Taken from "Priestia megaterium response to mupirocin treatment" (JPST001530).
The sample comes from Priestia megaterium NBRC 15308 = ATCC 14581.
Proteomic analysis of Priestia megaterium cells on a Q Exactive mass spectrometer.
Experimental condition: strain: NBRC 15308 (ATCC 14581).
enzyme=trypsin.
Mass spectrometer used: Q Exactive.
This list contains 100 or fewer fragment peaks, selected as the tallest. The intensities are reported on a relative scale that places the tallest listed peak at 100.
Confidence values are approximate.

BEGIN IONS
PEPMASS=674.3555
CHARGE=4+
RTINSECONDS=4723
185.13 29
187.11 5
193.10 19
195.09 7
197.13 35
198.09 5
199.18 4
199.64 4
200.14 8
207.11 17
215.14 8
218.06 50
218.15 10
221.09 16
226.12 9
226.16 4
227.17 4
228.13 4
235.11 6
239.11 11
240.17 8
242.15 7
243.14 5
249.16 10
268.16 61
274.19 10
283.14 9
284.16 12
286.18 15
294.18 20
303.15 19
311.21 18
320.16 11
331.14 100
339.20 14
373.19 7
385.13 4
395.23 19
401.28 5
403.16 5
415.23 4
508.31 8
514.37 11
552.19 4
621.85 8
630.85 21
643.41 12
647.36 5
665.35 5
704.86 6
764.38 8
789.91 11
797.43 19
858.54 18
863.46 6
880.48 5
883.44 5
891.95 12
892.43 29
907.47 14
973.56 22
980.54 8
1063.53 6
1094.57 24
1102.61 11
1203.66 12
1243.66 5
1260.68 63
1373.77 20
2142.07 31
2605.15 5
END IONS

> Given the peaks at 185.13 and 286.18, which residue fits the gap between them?
The spacing comes out at 101.05. That corresponds to threonine (T), residue mass 101.05.

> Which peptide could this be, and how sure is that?
ALTAPVSNQSFGLDAKDVDKEITFK
Assignment confidence: secure

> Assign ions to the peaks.
ion	m/z
y2+ +FK	294.18
y3+ +T	395.23
y4+ +I	508.31
y7+ +DKE	880.48
y9+ +DV	1094.57
y11++ +AK	647.36
y12++ +D	704.86
y14++ +GL	789.91
y15++ +F	863.46
y19+	2142.07
b2+ +AL	185.13
b3+ +T	286.18
b3-H2O+	268.16
b4-H2O+	339.20
internal PVS	284.16

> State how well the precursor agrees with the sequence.
Theoretical m/z = 674.3551, thus error = +0.6 ppm.

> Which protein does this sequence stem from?
Aconitate hydratase (acnA, A0A0B6AKJ4), residues 398 to 422.

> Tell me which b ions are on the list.
b2 and b3.